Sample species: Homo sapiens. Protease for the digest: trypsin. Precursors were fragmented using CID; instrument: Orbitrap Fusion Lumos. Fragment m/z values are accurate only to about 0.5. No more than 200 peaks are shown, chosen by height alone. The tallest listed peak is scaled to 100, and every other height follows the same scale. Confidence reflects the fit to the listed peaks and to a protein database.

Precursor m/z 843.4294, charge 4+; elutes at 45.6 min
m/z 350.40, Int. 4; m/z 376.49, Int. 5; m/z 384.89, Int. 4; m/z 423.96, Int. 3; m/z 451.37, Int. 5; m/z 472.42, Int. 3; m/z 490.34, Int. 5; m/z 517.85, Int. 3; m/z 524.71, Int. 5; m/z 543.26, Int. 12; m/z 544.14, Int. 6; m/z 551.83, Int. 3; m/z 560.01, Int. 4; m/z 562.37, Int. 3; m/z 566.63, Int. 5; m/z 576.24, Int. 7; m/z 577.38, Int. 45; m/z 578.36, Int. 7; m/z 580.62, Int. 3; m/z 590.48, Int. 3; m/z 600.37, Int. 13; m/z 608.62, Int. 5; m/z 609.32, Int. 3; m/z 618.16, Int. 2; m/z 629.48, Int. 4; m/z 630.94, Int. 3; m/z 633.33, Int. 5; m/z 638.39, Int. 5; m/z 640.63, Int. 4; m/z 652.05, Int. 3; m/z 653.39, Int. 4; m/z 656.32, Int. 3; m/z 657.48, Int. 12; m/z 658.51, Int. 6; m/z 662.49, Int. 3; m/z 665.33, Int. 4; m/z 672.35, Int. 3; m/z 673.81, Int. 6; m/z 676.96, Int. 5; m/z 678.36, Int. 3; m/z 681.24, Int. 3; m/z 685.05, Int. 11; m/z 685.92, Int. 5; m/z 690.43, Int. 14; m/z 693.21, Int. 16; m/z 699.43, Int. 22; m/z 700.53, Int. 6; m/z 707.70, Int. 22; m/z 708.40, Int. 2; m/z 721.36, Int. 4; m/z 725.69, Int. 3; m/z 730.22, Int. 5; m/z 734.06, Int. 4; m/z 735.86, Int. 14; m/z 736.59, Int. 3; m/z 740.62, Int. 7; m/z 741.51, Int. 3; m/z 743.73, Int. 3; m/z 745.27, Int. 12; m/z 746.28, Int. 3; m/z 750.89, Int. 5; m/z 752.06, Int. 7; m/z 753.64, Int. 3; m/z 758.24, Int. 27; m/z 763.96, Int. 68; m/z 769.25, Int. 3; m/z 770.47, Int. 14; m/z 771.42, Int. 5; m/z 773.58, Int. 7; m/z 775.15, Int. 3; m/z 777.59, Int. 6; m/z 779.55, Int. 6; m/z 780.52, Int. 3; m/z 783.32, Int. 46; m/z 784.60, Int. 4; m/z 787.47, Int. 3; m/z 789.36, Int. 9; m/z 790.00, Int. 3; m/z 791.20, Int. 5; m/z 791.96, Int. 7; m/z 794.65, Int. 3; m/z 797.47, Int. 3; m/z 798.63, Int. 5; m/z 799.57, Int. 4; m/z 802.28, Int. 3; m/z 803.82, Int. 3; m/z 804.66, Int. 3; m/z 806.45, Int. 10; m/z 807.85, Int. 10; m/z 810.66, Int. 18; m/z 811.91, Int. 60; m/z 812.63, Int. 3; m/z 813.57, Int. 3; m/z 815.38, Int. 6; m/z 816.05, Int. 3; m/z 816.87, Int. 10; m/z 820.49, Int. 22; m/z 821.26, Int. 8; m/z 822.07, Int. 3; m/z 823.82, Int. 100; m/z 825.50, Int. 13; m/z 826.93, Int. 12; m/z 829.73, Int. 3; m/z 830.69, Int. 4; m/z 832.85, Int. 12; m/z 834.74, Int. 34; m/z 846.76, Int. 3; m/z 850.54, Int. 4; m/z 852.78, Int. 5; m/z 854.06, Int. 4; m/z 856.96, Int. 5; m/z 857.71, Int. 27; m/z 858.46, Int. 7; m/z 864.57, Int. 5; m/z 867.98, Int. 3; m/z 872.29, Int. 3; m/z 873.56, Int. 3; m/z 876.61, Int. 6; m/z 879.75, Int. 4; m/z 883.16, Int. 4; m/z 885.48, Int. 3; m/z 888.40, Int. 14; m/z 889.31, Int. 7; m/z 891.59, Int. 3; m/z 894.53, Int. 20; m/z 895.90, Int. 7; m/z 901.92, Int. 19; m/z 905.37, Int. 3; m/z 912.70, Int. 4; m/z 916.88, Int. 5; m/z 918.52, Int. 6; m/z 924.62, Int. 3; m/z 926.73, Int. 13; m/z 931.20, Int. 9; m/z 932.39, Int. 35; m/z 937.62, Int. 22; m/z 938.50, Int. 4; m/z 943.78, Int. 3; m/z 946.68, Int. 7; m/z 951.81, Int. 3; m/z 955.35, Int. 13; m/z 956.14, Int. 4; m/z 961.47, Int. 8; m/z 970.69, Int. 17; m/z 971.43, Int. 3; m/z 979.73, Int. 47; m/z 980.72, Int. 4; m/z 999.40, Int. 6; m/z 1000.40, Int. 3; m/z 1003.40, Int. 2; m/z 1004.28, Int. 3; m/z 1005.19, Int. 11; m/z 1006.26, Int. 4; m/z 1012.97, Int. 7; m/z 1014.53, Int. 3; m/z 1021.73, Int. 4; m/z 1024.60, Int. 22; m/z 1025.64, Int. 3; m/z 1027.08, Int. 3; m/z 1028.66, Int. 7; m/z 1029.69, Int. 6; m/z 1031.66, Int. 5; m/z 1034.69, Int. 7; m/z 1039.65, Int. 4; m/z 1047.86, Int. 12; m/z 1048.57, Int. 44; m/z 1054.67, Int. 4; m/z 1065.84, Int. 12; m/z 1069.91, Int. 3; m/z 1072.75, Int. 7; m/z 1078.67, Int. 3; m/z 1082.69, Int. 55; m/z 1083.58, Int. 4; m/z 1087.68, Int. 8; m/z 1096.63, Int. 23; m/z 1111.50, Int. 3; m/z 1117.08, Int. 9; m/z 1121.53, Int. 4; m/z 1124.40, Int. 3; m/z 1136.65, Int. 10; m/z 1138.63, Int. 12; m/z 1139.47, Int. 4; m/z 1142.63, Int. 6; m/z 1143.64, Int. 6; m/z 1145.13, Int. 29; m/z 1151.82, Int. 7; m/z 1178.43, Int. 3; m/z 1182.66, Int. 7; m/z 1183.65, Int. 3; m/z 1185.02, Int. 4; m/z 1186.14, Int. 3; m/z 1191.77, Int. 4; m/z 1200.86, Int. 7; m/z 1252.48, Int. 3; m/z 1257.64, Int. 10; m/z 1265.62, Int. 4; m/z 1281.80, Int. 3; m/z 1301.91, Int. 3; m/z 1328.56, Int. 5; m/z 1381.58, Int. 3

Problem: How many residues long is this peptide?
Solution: The peptide has 27 residues.

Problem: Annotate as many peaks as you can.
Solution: 490.34 y2, 577.38 y3, 690.43 y4, 850.54 y5, 937.62 y6, 1024.60 y7, 1138.63 y8, 931.20 y15²⁺, 979.73 y16²⁺, 1096.63 y18²⁺, 1145.13 y19²⁺, 763.96 y19³⁺, 600.37 b3, 699.43 b4, 770.47 b5, 857.71 b6, 1082.69 b8, 707.70 b11²⁺, 1117.08 b19²⁺, 745.27 b19³⁺, 783.32 b20³⁺, 932.39 b24³⁺, 970.69 y16-H2O²⁺, 1257.64 y21²⁺ or y9-H2O, 578.36 y3+i, 700.53 b4+i, 771.42 b5+i, 938.50 y6+i, 1025.64 y7+i, 1083.58 b8+i, 1139.47 y8+i

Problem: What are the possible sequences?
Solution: (+229.16)-QNQVASPQPPHPGEITNAHNSSC(+57.02)ISNK(+229.16), high, 99%

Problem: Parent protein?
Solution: SURP and G-patch domain-containing protein 1 (SUGP1, Q8IWZ8), residues 56 to 82.

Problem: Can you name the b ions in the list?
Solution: b3, b4, b5, b6, b8, b11, b19, b20 and b24.

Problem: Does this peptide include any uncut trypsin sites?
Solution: The peptide contains none.